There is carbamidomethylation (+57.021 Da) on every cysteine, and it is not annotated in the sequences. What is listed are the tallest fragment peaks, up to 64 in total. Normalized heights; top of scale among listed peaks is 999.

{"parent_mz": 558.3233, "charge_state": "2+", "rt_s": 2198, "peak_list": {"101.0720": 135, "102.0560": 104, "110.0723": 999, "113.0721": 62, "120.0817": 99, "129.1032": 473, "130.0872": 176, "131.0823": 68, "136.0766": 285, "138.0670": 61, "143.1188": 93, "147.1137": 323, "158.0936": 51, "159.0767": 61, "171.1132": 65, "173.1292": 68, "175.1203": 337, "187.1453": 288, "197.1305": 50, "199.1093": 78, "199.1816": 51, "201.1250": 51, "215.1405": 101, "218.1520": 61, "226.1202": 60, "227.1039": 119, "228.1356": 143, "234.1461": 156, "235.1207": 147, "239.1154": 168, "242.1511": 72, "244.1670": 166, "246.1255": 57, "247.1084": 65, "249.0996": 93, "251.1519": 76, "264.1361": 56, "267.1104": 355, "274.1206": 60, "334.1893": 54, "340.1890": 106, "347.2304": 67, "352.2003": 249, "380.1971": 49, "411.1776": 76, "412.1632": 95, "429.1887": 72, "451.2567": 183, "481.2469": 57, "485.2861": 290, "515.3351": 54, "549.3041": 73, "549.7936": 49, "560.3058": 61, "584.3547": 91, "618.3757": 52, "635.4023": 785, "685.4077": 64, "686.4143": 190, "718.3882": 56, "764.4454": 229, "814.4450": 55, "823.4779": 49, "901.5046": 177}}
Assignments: 175.1203 [y1 +R] | 635.4023 [y5] | 764.4454 [y6 +E] | 901.5046 [y7 +H] | 451.2567 [y7 2+] | 215.1405 [b2 +TL] | 352.2003 [b3 +H] | 481.2469 [b4 +E] | 158.0936 [y1-NH3] | 618.3757 [y5-NH3] | 197.1305 [b2-H2O] | 334.1893 [b3-H2O] | 187.1453 [a2] | 380.1971 [int. LHE] | 102.0560 [immonium E] | 110.0723 [immonium H]
Best hit: TLHEPHILR
ID confidence: almost certain, 99%
Modifications: none | Share of listed intensity explained: 41% | Bond coverage: 4 of 8 | Taxon: Candida albicans | Order not fixed by the main ion series: T1-L2, P5-L8
Probably co-isolated: QYHPEILSK [z=2] - 147.1137 [y1] | 234.1461 [y2] | 347.2304 [y3] | 429.1887 [b3] | 686.4143 [y6] | 823.4779 [y7]

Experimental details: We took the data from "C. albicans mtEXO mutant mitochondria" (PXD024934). Sample from Candida albicans. The sample: material: isolated mitochondria; extract: FASP trypsin digest. Protease for the digest: trypsin. Note that the data were acquired on LTQ Orbitrap Elite with HCD fragmentation.